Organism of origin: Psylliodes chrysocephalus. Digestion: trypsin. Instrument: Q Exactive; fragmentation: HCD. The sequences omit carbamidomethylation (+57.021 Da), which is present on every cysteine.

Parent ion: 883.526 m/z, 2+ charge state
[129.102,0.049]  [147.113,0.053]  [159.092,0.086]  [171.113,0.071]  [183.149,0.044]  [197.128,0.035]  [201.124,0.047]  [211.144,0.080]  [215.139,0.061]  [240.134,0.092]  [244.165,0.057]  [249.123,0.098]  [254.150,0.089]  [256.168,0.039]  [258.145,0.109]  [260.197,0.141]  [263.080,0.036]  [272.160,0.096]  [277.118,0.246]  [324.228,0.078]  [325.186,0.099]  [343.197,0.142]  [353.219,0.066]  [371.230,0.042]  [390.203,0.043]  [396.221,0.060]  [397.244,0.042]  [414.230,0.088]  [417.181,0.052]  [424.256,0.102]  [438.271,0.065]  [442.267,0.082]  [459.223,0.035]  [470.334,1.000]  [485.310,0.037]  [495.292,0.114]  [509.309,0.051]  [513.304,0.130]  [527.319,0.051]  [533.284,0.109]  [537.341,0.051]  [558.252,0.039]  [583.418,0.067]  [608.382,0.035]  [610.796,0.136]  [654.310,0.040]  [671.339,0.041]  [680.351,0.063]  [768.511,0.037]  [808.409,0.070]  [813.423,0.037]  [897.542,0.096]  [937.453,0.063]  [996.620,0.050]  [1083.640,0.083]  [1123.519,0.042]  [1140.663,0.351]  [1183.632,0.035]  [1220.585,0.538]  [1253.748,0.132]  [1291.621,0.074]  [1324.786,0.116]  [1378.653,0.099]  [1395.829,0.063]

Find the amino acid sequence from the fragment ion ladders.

Converting the precursor at m/z 883.526 (2+) to neutral mass gives 1765.037 Da.

Series: y; read from: C-terminus; start: water plus a proton (19.018):
y1 147.113: +128.095 = K
y2 260.197: +113.084 = L/I
y4 470.334: +210.137 = a gap that fits L/I + P (order open)
y5 583.418: +113.084 = L/I
y 897.542: +314.124 = a gap that fits Q + W (order open)
y 996.620: +99.078 = V
y 1083.640: +87.020 = S
y 1140.663: +57.023 = G
y 1253.748: +113.085 = L/I
y 1324.786: +71.038 = A
y 1395.829: +71.043 = A
From the last y ion to the whole peptide (MH+): 370.22 = a gap, left open

The b ions, taken from the N-terminus, build up from a proton (1.007):
b2 171.113: +170.106 = a gap that fits A + V, or G + L/I (order open)
b3 258.145: +87.032 = S
b4 371.230: +113.085 = L/I
b5 442.267: +71.037 = A
b6 513.304: +71.037 = A
b 1183.632: +670.328 = a gap, left open

Combined: [170.106]SLAALGSV[314.124]L[210.137]LK. These steps give only the mass of each gap. L stands for leucine or isoleucine, which have the same mass.

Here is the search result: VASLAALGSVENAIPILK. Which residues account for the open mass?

170.106 = VA (calculated 170.106)
314.124 = ENA (calculated 314.123)
210.137 = PI (calculated 210.137)
Total: 1765.035 Da calculated, 1765.037 Da from the precursor.

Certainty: very high
Matched peaks: y1 147.113, y2 260.197, y4 470.334, y5 583.418, y8 897.542, y9 996.620, y10 1083.640, y11 1140.663, y12 1253.748, y13 1324.786, y14 1395.829, b2 171.113, b3 258.145, b4 371.230, b5 442.267, b6 513.304, b13 1183.632, y1-18 129.102, b3-18 240.134, b4-18 353.219, b5-18 424.256, b6-18 495.292, b7-18 608.382, a6 485.310, int(IP-28) 183.149, int(SL) 201.124, int(IP) 211.144, int(ASL-18) 254.150, int(LAA) 256.168, int(ASL) 272.160, int(IPI) 324.228, int(ASLA) 343.197